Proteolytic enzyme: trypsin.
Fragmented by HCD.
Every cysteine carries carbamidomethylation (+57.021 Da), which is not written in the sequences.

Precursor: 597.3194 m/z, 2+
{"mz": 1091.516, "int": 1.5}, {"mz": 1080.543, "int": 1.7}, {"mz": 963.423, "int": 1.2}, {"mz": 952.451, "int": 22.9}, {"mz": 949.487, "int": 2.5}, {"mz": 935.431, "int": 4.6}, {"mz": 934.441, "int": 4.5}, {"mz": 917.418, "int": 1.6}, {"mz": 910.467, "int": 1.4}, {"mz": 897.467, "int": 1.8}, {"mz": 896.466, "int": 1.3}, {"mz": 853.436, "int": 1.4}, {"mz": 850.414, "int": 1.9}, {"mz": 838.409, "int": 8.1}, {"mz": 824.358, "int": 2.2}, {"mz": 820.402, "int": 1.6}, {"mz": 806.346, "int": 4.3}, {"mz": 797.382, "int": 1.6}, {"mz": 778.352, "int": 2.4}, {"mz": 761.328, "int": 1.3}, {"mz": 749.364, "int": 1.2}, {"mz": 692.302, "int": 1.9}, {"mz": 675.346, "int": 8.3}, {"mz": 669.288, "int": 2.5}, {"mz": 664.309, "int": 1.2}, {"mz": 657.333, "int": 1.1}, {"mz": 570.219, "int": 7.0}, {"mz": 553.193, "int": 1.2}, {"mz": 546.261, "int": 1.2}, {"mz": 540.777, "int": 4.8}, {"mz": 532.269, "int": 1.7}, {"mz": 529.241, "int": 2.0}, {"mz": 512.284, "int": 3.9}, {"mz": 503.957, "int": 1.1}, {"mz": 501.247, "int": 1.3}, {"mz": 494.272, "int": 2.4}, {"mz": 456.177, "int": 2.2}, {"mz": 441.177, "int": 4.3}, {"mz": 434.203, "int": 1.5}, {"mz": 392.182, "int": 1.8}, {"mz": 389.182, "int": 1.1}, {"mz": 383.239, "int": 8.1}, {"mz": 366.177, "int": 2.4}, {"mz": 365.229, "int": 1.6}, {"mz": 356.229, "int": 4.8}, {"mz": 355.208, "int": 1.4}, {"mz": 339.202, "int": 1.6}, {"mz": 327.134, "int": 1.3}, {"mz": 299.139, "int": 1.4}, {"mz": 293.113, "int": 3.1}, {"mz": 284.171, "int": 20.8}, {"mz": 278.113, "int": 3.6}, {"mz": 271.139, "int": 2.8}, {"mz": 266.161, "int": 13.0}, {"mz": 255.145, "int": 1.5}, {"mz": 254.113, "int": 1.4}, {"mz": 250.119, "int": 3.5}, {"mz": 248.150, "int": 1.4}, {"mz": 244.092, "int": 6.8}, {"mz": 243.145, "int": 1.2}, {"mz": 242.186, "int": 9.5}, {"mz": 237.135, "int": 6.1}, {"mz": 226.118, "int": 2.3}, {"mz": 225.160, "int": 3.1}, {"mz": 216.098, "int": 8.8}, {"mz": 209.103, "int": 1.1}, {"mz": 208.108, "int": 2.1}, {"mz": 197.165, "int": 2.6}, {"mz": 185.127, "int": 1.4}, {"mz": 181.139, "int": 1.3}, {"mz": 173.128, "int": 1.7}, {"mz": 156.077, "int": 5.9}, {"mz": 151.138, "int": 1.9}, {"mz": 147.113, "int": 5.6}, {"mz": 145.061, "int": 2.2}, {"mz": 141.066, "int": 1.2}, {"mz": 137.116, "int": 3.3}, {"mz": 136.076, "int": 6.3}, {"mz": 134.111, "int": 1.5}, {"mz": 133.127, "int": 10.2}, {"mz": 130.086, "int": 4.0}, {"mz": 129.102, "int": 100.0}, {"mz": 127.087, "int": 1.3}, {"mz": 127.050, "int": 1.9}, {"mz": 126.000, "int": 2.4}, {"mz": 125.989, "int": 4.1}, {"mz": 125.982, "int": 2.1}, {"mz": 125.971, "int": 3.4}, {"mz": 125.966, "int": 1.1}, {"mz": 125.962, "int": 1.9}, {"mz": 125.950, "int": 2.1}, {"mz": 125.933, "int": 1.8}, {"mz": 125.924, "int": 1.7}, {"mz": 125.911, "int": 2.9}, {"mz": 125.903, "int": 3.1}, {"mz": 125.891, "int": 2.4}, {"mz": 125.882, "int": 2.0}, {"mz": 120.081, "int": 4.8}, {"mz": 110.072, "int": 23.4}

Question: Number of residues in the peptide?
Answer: Number of residues: 9.

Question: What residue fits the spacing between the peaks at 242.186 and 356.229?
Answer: The peaks are 114.043 apart, matching asparagine (N) with residue mass 114.043.

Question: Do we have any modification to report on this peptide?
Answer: No, there is none to report.

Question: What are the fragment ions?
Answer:
* 147.113 = y1+ +K
* 284.171 = y2+ +H
* 383.239 = y3+ +V
* 512.284 = y4+ +E
* 675.346 = y5+ +Y
* 838.409 = y6+ +Y
* 952.451 = y7+ +N
* 1080.543 = y8+ +K
* 540.777 = y8++
* 242.186 = b2+ +LK
* 356.229 = b3+ +N
* 910.467 = b7+
* 129.102 = y1-H2O+
* 130.086 = y1-NH3+
* 266.161 = y2-H2O+
* 365.229 = y3-H2O+
* 494.272 = y4-H2O+
* 657.333 = y5-H2O+
* 820.402 = y6-H2O+
* 934.441 = y7-H2O+
* 935.431 = y7-NH3+
* 532.269 = y8-NH3++
* 225.160 = b2-NH3+
* 339.202 = b3-NH3+
* 366.177 = int EVH
* 392.182 = int YEV
* 441.177 = int NYY
* 456.177 = int YYE
* 529.241 = int YEVH
* 570.219 = int NYYE
* 110.072 = imm. H
* 136.076 = imm. Y

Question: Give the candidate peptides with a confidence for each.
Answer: LKNYYEVHK, probability 99%

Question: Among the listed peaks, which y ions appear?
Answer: y1, y2, y3, y4, y5, y6, y7 and y8.

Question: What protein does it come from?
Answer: Protein regulator of cytokinesis 1 (PRC1, O43663), residues 341 to 349.